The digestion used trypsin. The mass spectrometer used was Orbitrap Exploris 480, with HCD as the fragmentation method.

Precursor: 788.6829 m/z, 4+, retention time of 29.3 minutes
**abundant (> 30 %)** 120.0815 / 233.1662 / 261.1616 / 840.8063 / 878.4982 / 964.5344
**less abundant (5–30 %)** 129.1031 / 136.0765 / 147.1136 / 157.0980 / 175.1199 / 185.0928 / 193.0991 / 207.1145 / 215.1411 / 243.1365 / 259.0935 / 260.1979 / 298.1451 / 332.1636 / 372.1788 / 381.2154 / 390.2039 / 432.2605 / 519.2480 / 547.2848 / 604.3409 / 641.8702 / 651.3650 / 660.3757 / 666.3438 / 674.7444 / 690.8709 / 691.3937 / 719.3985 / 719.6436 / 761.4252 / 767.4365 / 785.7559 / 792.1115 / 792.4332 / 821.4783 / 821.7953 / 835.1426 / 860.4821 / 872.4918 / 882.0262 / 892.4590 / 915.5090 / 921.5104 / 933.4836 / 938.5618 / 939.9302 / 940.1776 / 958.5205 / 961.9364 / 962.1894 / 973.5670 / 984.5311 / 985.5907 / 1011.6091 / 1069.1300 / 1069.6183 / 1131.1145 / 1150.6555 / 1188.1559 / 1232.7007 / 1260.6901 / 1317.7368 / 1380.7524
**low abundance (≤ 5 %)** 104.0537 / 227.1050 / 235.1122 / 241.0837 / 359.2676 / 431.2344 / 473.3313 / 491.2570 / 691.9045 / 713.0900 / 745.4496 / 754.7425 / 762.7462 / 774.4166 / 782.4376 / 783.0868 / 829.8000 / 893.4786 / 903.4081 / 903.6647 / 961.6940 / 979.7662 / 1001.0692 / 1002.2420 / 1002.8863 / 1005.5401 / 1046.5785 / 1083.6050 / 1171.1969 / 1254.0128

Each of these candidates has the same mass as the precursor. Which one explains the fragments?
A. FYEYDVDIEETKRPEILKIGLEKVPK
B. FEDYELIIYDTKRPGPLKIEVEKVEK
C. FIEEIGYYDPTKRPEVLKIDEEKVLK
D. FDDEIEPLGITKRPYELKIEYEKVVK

Option C: FIEEIGYYDPTKRPEVLKIDEEKVLK. Looking at matched b and y ions, we get 1 for A, 5 for B, 21 for C and 1 for D.

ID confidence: confident
Peak annotations: 233.17 is a2 | 840.81 is y21^3 | 964.53 is y24^3 | 120.08 is F immonium | 261.16 is b2 | 878.50 is y22^3 | 1011.61 is y17^2 | 519.25 is b4 | 259.09 is internal-EE | 921.51 is y23^3 | 674.74 is y17^3 | 129.10 is y1-H2O | 821.80 is y20^3 | 136.08 is Y immonium | 767.44 is y19^3 | 390.20 is b3 | 372.18 is internal-IEE | 1150.66 is y19^2 | 260.20 is y2 | 1069.13 is y18^2 | 1260.69 is y21^2 | 147.11 is y1 | 860.48 is y7 | 215.14 is internal-IE-CO | 243.14 is internal-IE | 973.57 is y8 | 713.09 is y18^3 | 491.26 is a4 | 241.08 is internal-EE-H2O | 227.11 is internal-PE | 359.27 is y3 | 745.45 is y6
Probably mixed in: VKHPAPELLPEAVYGLPELHR (3+, m/z 789.11): 175.12 is y1 | 651.37 is y5 | 984.53 is y8 | 985.59 is b9 | 1083.61 is y9